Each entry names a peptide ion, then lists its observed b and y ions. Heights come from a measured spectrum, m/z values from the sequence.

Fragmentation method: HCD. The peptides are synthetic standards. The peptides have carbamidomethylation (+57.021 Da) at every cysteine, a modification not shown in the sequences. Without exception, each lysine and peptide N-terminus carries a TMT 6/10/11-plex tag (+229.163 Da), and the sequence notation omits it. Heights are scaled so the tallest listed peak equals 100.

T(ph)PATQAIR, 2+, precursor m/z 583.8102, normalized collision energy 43
1) 175.119,75 [y1]
2) 288.203,6 [y2]
3) 359.240,11 [y3]
4) 378.722,3 [y7++]
5) 411.184,25 [b1]
6) 487.299,10 [y4]
7) 508.237,2 [b2]
8) 579.274,6 [b3]
9) 588.346,20 [y5]
10) 659.383,32 [y6]
11) 756.436,100 [y7]

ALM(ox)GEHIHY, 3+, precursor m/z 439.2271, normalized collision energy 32
1) 182.081,36 [y1]
2) 285.145,12 [y4++]
3) 301.207,42 [b1]
4) 319.140,45 [y2]
5) 349.666,2 [y5++]
6) 378.177,4 [y6++]
7) 414.291,100 [b2]
8) 432.224,11 [y3]
9) 442.729,45 [b6++]
10) 451.695,1 [y7++]
11) 499.271,5 [b7++]
12) 561.327,9 [b3]
13) 567.800,5 [b8++]
14) 569.283,14 [y4]
15) 618.348,15 [b4]
16) 698.326,4 [y5]
17) 747.391,23 [b5]
18) 755.347,15 [y6]
19) 884.450,15 [b6]
20) 997.534,7 [b7]

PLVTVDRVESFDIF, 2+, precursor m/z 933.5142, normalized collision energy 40
1) 166.086,8 [y1]
2) 279.170,5 [y2]
3) 327.223,7 [b1]
4) 440.307,64 [b2]
5) 505.813,12 [b7++]
6) 539.375,54 [b3]
7) 619.869,15 [b9++]
8) 640.423,36 [b4]
9) 663.385,6 [b10++]
10) 736.919,6 [b11++]
11) 739.492,20 [b5]
12) 794.433,100 [b12++]
13) 850.975,6 [b13++]
14) 854.518,29 [b6]
15) 1012.510,38 [y8]
16) 1127.537,4 [y9]
17) 1226.605,4 [y10]
18) 1327.653,11 [y11]
19) 1426.721,7 [y12]
20) 1587.858,3 [b12]

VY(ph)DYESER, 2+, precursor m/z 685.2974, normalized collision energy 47
1) 175.119,100 [y1]
2) 304.162,11 [y2]
3) 329.239,32 [b1]
4) 391.194,36 [y3]
5) 520.236,5 [y4]
6) 572.268,10 [b2]
7) 683.299,31 [y5]
8) 687.295,51 [b3]
9) 798.326,3 [y6]
10) 850.359,8 [b4]
11) 979.401,3 [b5]
12) 1041.356,1 [y7]

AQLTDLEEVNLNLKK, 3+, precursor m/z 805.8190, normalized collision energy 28
1) 301.207,39 [b1]
2) 367.270,8 [y2++]
3) 376.276,58 [y1]
4) 423.812,16 [y3++]
5) 429.266,47 [b2]
6) 480.834,29 [y4++]
7) 537.376,29 [y5++]
8) 542.350,34 [b3]
9) 594.397,34 [y6++]
10) 643.398,24 [b4]
11) 643.932,35 [y7++]
12) 708.453,27 [y8++]
13) 733.534,32 [y2]
14) 758.425,100 [b5]
15) 772.974,15 [y9++]
16) 829.516,58 [y10++]
17) 846.618,23 [y3]
18) 871.509,34 [b6]
19) 887.030,18 [y11++]
20) 937.554,32 [y12++]
21) 960.661,50 [y4]
22) 994.096,23 [y13++]
23) 1000.551,42 [b7]
24) 1020.591,27 [b14++]
25) 1058.125,23 [y14++]
26) 1073.745,18 [y5]
27) 1187.788,39 [y6]
28) 1228.662,21 [b9]
29) 1286.856,10 [y7]
30) 1342.705,18 [b10]
31) 1415.899,6 [y8]
32) 1455.789,15 [b11]
33) 1569.832,3 [b12]
34) 1682.916,3 [b13]
35) 1773.052,2 [y11]

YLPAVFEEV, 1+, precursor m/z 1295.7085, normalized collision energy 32
1) 393.234,90 [b1]
2) 506.318,100 [b2]
3) 603.370,5 [b3]
4) 674.407,46 [b4]
5) 773.476,39 [b5]
6) 790.398,12 [y7]
7) 920.544,18 [b6]
8) 1049.587,15 [b7]
9) 1178.630,9 [b8]

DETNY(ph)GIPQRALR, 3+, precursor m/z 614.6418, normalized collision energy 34
1) 175.119,24 [y1]
2) 258.174,5 [y4++]
3) 288.203,3 [y2]
4) 322.204,2 [y5++]
5) 345.197,7 [b1]
6) 359.240,5 [y3]
7) 370.730,100 [y6++]
8) 427.272,3 [y7++]
9) 455.783,4 [y8++]
10) 474.240,5 [b2]
11) 575.287,3 [b3]
12) 577.298,2 [y9++]
13) 684.843,3 [y11++]
14) 689.330,6 [b4]
15) 740.453,3 [y6]
16) 742.343,2 [b10++]
17) 749.364,2 [y12++]
18) 777.861,3 [b11++]
19) 834.403,6 [b12++]
20) 932.360,1 [b5]
21) 989.381,7 [b6]
22) 1102.466,6 [b7]

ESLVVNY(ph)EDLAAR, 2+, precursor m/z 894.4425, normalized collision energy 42
1) 175.119,75 [y1]
2) 246.156,13 [y2]
3) 317.193,21 [y3]
4) 359.213,49 [b1]
5) 430.277,100 [y4]
6) 446.245,63 [b2]
7) 545.304,14 [y5]
8) 559.329,76 [b3]
9) 658.397,73 [b4]
10) 757.466,36 [b5]
11) 871.509,15 [b6]
12) 917.376,6 [y7]
13) 1031.419,7 [y8]
14) 1130.488,9 [y9]
15) 1358.608,8 [b9]
16) 1429.672,5 [y12]

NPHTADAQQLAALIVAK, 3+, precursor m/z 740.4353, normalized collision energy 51
1) 289.666,29 [b3++]
2) 340.190,41 [b4++]
3) 344.213,67 [b1]
4) 375.708,10 [b5++]
5) 376.276,33 [y1]
6) 433.222,100 [b6++]
7) 441.266,22 [b2]
8) 447.313,35 [y2]
9) 468.740,31 [b7++]
10) 532.770,21 [b8++]
11) 546.381,19 [y3]
12) 578.325,27 [b3]
13) 596.799,6 [b9++]
14) 659.465,6 [y4]
15) 679.372,7 [b4]
16) 750.410,5 [b5]
17) 772.549,2 [y5]
18) 843.586,1 [y6]
19) 865.437,16 [b6]
20) 936.474,8 [b7]
21) 1064.532,3 [b8]

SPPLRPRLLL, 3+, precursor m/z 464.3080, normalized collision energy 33
1) 132.102,46 [y1]
2) 245.186,14 [y2]
3) 306.216,11 [y5++]
4) 317.202,60 [b1]
5) 390.750,49 [b5++]
6) 414.255,28 [b2]
7) 440.808,4 [y7++]
8) 489.335,2 [y8++]
9) 514.371,4 [y4]
10) 517.327,7 [b7++]
11) 537.861,46 [y9++]
12) 611.424,100 [y5]
13) 624.392,18 [b4]

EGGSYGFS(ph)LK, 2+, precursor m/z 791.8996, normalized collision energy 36
1) 359.213,54 [b1]
2) 376.276,100 [y1]
3) 416.234,17 [b2]
4) 473.256,18 [b3]
5) 489.360,27 [y2]
6) 560.288,38 [b4]
7) 723.351,19 [b5]
8) 780.373,22 [b6]
9) 927.441,8 [b7]
10) 1110.543,4 [y7]

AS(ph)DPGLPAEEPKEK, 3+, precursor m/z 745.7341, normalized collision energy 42
1) 301.207,48 [b1]
2) 376.276,42 [y1]
3) 431.792,2 [y3++]
4) 468.206,6 [b2]
5) 480.318,100 [y4++]
6) 505.318,17 [y2]
7) 544.839,20 [y5++]
8) 583.233,32 [b3]
9) 609.361,7 [y6++]
10) 644.879,5 [y7++]
11) 693.406,69 [y8++]
12) 737.307,10 [b5]
13) 749.948,4 [y9++]
14) 778.458,2 [y10++]
15) 826.985,22 [y11++]
16) 850.391,9 [b6]
17) 862.576,3 [y3]
18) 959.629,33 [y4]
19) 1088.672,5 [y5]
20) 1217.714,3 [y6]
21) 1288.751,3 [y7]
22) 1385.804,11 [y8]

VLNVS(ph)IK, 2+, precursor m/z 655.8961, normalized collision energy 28
1) 329.239,3 [b1]
2) 376.276,3 [y1]
3) 442.323,1 [b2]
4) 489.360,2 [y2]
5) 556.366,1 [b3]
6) 656.358,100 [y3]